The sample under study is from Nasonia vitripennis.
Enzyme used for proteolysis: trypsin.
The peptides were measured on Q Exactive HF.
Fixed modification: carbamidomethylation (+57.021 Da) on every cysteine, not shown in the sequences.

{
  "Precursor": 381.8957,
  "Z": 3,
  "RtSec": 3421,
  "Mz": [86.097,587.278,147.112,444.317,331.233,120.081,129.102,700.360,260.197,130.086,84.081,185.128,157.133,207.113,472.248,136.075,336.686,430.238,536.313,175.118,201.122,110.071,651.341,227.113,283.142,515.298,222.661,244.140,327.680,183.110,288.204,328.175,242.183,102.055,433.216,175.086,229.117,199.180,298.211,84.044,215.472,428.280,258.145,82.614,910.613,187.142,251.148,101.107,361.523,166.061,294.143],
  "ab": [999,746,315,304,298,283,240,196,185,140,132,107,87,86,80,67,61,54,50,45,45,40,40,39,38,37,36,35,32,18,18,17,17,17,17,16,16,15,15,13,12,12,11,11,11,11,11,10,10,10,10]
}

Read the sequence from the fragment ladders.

Converting the precursor at m/z 381.8957 (3+) to neutral mass gives 1142.665 Da.

Here is the y series, read from the C-terminus and starting from water plus a proton (19.018):
y1 147.112: +128.094 = K
y2 260.197: +113.085 = L/I
y3 331.233: +71.036 = A
y4 444.317: +113.084 = L/I
Mass difference, last y ion to MH+: 699.36 = an unresolved gap

b fragments, read from the N-terminus, starting with one proton (1.007):
b2 244.140: +243.133 = perhaps D + K, or R + S (order unknown)
b4 472.248: +228.108 = perhaps D + L/I, or E + V, or M + P (order unknown)
b5 587.278: +115.030 = D
b6 700.360: +113.082 = L/I

What the steps support is <gap 243.133><gap 228.108>DLLALK; they leave the rest open. Any L could be I.

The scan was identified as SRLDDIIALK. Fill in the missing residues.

The gap of 243.133 is SR, calculated 243.133.
The gap of 228.108 is LD, calculated 228.111.
Whole peptide: calculated 1142.666 Da, measured 1142.665.

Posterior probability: 99%
Peak labels: {"84.081": "imm(K-NH3)", "86.097": "imm(L/I)", "101.107": "imm(K)", "129.102": "y1-H2O", "130.086": "y1-NH3", "147.112": "y1", "157.133": "internal IA-CO", "185.128": "internal IA", "201.122": "internal LD-CO", "222.661": "y4++", "227.113": "b2-NH3", "229.117": "internal LD", "244.140": "b2", "260.197": "y2", "294.143": "b5++", "298.211": "internal IIA", "331.233": "y3", "444.317": "y4", "472.248": "b4", "587.278": "b5", "700.360": "b6"}